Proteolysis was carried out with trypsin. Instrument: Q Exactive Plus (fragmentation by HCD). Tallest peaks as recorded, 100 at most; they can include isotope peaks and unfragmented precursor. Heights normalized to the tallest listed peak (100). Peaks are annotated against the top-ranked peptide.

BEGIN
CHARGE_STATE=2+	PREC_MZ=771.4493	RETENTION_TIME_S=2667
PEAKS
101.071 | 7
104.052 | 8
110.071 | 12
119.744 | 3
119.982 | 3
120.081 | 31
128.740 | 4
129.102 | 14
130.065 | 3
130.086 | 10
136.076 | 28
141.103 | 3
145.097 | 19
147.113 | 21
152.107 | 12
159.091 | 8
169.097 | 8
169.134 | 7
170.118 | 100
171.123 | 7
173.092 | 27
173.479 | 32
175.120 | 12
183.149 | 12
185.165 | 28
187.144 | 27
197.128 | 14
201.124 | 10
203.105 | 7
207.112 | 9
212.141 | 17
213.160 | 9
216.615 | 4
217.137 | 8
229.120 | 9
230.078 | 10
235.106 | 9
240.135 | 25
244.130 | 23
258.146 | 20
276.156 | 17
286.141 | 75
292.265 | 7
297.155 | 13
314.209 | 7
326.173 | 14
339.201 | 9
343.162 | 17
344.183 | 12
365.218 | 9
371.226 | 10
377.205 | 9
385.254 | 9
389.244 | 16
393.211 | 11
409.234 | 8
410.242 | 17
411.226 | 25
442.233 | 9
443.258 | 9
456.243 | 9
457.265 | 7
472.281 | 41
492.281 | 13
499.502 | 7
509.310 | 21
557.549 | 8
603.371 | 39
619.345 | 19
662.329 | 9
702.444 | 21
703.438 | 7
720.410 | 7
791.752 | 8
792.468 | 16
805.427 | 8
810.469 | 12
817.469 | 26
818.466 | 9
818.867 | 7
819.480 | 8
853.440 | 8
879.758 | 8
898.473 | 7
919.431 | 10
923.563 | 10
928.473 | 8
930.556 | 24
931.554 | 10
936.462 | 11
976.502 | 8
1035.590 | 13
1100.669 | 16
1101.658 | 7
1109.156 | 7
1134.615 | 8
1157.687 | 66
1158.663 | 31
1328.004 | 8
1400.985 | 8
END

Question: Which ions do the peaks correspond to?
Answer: 147.113: y1 +K; 389.244: y3 +EL; 603.371: y4 +K(+86.04); 702.444: y5 +V; 930.556: y7 +DI; 1100.669: y9 +GL; 1157.687: y10 +G; 286.141: b3 +GDL; 442.233: b5 +VG; 129.102: y1-H2O; 130.086: y1-NH3; 371.226: y3-H2O; 457.265: y7-NH3++; 258.146: a3; 343.162: GGLD internal; 931.554: y7 isotope

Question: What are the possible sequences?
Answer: GDLVGGLDIVK(+86.04)ELK
ID confidence: strong, 85%

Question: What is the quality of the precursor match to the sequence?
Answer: The calculated m/z equals 771.4429; accordingly, the error equals +8.3 ppm.

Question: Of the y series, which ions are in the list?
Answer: y1, y3, y4, y5, y7, y9 and y10.